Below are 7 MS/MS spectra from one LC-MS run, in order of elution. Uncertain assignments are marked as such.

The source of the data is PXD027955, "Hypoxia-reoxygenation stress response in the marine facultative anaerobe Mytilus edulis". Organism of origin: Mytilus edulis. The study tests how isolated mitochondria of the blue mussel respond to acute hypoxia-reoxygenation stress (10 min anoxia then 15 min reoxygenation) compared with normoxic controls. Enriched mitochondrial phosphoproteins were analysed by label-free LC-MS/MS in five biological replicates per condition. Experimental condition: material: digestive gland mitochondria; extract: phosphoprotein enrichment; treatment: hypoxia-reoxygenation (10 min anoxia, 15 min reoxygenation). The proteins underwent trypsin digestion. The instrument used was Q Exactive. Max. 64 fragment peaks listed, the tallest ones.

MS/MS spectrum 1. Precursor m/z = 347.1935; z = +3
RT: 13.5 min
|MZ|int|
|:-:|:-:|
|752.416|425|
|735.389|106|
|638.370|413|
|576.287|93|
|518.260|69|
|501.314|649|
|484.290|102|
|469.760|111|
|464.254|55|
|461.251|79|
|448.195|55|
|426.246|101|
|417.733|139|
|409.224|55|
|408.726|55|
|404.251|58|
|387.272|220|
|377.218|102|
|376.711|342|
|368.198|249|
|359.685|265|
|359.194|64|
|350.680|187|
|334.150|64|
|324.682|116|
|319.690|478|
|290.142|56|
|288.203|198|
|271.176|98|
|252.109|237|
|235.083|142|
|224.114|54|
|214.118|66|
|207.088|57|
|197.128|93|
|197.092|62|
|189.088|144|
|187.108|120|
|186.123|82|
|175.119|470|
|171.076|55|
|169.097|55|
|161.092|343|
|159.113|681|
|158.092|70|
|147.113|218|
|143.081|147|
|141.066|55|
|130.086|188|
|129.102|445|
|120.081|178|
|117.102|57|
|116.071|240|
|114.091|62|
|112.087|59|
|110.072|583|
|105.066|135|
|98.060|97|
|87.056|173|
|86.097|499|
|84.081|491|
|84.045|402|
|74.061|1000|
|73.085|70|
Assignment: no reliable match

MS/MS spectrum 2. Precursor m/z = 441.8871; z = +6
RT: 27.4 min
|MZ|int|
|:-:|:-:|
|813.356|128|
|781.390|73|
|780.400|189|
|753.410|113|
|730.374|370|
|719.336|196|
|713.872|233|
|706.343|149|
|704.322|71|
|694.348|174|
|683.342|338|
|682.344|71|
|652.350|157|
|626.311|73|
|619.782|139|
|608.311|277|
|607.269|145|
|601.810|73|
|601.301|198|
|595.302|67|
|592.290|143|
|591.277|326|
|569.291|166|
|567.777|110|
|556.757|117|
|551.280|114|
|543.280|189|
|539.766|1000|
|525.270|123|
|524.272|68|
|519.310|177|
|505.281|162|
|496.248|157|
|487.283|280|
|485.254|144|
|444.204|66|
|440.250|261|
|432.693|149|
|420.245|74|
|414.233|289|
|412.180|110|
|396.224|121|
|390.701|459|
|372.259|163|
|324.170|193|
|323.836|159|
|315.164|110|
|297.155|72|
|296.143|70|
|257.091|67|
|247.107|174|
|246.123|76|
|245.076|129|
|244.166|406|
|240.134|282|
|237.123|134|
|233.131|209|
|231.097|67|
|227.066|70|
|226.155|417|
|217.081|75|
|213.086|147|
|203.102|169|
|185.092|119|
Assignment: unassigned

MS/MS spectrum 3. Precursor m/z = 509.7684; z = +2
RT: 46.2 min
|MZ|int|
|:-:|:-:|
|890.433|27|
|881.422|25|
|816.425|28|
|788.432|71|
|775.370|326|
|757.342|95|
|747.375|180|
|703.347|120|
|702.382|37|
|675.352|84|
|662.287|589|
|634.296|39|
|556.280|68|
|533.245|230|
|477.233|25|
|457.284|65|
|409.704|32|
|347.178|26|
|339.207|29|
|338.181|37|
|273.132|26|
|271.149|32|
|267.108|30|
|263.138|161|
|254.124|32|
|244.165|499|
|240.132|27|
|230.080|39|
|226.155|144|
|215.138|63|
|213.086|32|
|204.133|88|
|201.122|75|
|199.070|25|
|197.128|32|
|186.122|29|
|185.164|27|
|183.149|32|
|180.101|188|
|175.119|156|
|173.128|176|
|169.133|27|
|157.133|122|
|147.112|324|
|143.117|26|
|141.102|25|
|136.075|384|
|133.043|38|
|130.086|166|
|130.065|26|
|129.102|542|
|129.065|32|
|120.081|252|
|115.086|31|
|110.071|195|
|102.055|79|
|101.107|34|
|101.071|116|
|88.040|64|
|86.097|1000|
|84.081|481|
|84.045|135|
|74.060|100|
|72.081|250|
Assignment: NRFDELPK [likely]
Annotated peaks: 84.05 -> imm(E-H2O) | 84.08 -> imm(K-NH3) | 86.10 -> imm(L/I) | 88.04 -> imm(D) | 101.11 -> imm(K) | 102.06 -> imm(E) | 120.08 -> imm(F) | 129.10 -> y1-H2O | 130.09 -> y1-NH3 | 147.11 -> y1 | 226.16 -> y2-H2O | 244.17 -> y2 | 254.12 -> b2-NH3 | 271.15 -> b2 | 533.25 -> b4 | 634.30 -> a5 | 662.29 -> b5 | 747.38 -> a6 | 775.37 -> b6

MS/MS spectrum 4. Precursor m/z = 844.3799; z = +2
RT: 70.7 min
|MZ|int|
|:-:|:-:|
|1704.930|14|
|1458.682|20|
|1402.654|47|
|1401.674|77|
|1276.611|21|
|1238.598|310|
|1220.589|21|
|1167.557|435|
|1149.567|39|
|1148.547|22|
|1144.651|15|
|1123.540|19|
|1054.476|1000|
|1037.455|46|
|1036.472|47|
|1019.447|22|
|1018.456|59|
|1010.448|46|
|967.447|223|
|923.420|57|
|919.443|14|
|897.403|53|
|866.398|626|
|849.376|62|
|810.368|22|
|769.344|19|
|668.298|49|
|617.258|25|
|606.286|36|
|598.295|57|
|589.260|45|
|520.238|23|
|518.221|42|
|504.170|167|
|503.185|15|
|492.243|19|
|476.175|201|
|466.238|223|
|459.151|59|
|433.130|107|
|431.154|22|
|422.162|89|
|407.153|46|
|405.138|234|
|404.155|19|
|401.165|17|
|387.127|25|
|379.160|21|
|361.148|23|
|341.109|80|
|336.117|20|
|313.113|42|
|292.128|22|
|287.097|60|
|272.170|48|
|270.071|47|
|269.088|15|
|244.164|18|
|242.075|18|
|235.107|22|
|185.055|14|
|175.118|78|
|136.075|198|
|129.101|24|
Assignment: unidentified

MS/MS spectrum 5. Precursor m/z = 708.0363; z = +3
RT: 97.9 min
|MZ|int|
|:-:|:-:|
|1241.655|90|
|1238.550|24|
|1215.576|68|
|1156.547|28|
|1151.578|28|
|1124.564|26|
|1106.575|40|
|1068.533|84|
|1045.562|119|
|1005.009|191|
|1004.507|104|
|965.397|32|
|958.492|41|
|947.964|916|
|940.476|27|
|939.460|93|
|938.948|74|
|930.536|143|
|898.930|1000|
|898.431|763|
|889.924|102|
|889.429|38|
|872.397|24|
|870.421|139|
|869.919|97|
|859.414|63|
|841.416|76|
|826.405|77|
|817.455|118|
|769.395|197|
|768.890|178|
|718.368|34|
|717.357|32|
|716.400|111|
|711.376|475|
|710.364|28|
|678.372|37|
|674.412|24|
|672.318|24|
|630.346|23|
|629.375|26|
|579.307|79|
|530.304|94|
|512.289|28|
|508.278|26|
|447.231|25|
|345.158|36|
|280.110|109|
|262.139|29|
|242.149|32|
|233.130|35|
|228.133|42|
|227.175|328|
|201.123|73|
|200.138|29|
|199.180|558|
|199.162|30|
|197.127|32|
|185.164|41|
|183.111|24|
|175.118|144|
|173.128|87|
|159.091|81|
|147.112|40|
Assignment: no peptide assigned

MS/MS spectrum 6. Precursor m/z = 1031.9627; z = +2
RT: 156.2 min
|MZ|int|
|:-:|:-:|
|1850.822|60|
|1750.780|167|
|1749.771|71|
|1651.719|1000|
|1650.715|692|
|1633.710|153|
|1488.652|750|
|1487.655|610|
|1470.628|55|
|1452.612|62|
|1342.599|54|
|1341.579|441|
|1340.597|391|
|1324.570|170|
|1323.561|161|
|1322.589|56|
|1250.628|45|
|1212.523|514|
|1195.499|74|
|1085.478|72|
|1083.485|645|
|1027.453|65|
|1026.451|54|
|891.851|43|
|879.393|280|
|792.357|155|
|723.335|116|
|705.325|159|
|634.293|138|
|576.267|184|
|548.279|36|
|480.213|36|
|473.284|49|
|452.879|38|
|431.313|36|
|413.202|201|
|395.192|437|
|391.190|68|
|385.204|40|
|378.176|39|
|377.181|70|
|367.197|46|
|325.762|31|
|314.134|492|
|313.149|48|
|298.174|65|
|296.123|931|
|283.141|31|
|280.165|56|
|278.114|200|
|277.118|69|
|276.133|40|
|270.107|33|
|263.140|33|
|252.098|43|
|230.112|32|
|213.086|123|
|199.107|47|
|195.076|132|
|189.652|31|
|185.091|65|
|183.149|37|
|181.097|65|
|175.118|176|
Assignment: none found

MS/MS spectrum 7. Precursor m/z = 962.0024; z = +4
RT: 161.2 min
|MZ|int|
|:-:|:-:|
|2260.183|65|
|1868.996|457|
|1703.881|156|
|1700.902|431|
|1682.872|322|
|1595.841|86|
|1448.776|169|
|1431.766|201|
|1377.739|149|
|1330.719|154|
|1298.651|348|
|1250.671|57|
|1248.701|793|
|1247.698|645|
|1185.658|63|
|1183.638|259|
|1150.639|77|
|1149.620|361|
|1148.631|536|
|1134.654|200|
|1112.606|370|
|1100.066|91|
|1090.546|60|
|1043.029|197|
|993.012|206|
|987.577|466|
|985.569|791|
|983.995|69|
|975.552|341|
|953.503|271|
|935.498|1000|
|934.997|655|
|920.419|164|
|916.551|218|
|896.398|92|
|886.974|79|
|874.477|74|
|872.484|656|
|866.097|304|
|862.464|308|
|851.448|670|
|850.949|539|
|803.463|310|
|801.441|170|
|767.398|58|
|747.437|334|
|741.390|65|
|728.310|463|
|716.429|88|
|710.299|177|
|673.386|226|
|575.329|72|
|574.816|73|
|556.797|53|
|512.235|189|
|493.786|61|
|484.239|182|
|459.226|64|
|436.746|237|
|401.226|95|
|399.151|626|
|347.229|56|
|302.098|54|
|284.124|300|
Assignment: no reliable match